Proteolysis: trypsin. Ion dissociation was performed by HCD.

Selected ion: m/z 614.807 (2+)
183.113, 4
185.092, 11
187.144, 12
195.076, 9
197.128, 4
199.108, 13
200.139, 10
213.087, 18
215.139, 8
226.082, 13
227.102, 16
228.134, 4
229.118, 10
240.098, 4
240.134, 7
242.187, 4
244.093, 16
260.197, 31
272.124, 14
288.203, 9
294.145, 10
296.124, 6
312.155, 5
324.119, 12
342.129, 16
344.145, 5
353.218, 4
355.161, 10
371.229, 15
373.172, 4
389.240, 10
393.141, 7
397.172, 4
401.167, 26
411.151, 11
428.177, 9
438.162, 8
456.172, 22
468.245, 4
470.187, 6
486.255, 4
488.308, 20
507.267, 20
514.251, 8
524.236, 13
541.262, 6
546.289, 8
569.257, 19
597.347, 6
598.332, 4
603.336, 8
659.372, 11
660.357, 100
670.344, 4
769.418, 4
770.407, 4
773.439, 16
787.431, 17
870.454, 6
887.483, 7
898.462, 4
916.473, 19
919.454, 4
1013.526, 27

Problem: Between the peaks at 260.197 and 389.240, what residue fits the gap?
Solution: The gap is 129.043, which matches glutamate (E), residue mass 129.043.

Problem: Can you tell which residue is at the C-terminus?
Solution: Lysine [K].

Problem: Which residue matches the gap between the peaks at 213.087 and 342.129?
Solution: Between the peaks lies a gap of 129.042, matching glutamate (E), for which the residue mass is 129.043.

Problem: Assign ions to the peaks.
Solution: y2+ at 260.197, y3+ at 389.240, y4+ at 488.308, y5+ at 603.336, y6+ at 660.357, y7+ at 773.439, y8+ at 887.483, b2+ at 213.087, b3+ at 342.129, b4+ at 456.172, b5+ at 569.257, y2-H2O+ at 242.187, y3-H2O+ at 371.229, y8-NH3+ at 870.454, b2-H2O+ at 195.076, b3-H2O+ at 324.119, b4-H2O+ at 438.162, a2+ at 185.092, a4+ at 428.177, a5+ at 541.262, internal NI-CO at 200.139, internal EN-H2O at 226.082, internal NI at 228.134, internal VE at 229.118, internal EN at 244.093, internal GDV at 272.124, internal DVE at 344.145, internal GDVE at 401.167

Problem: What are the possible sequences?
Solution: [-17.0265]-QTENIGDVEIK
Probability correct: 0.99
Next best: n/a
Further peaks fit a co-eluting peptide: LTPEQLEEIR, charge 2, m/z 614.33; its peaks: b2+ at 215.139, y2+ at 288.203, y4+ at 546.289, y5+ at 659.372, y6+ at 787.431, y7+ at 916.473, y8+ at 1013.526